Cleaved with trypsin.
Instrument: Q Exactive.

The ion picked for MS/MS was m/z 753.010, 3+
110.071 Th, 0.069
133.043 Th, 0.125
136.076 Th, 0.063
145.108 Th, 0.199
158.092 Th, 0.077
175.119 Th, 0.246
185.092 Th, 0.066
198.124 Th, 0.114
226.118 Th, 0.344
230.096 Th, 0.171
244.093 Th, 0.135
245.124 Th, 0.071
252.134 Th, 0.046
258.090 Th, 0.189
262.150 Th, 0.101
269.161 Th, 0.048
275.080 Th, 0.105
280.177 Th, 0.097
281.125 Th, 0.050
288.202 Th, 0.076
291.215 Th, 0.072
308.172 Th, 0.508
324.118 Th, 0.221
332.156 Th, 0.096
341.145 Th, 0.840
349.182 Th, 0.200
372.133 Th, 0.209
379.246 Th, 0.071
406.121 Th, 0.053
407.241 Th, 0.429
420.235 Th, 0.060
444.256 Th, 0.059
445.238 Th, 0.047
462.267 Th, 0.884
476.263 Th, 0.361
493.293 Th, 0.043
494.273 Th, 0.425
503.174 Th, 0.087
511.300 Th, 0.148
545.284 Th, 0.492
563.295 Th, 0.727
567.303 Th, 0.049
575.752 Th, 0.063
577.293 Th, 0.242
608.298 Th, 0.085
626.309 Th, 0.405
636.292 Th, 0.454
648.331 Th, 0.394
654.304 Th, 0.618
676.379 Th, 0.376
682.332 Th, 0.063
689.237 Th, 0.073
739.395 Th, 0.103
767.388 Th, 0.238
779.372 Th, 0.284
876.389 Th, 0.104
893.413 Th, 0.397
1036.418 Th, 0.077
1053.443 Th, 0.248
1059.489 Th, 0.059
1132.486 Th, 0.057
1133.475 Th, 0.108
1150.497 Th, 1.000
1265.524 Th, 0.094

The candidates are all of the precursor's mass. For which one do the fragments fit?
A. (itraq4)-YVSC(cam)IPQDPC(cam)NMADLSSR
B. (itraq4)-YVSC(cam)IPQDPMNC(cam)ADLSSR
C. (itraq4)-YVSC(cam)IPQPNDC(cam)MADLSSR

A. The b and y ions that match come to 17 for A, 15 for B and 13 for C.

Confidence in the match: confident, 99%
Peak annotations: 175.12 is y1 | 262.15 is y2 | 349.18 is y3 | 462.27 is y4 | 577.29 is y5 | 648.33 is y6 | 779.37 is y7 | 893.41 is y8 | 1053.44 is y9 | 1150.50 is y10 | 575.75 is y10++ | 1265.52 is y11 | 308.17 is b1 | 407.24 is b2 | 494.27 is b3 | 654.30 is b4 | 767.39 is b5 | 158.09 is y1-NH3 | 245.12 is y2-NH3 | 332.16 is y3-NH3 | 444.26 is y4-H2O | 445.24 is y4-NH3 | 876.39 is y8-NH3 | 1036.42 is y9-NH3 | 1132.49 is y10-H2O | 1133.48 is y10-NH3 | 476.26 is b3-H2O | 636.29 is b4-H2O | 280.18 is a1 | 379.25 is a2 | 626.31 is a4 | 739.40 is a5 | 198.12 is int(PQ-CO) | 226.12 is int(PQ) | 230.10 is int(PC(cam)-CO) | 244.09 is int(QD) | 258.09 is int(PC(cam)) | 275.08 is int(C(cam)N) | 341.15 is int(PQD) | 372.13 is int(PC(cam)N) | 406.12 is int(C(cam)NM) | 503.17 is int(PC(cam)NM) | 689.24 is int(PC(cam)NMAD) | 133.04 is imm C(cam) | 136.08 is imm Y | 145.11 is cleaved tag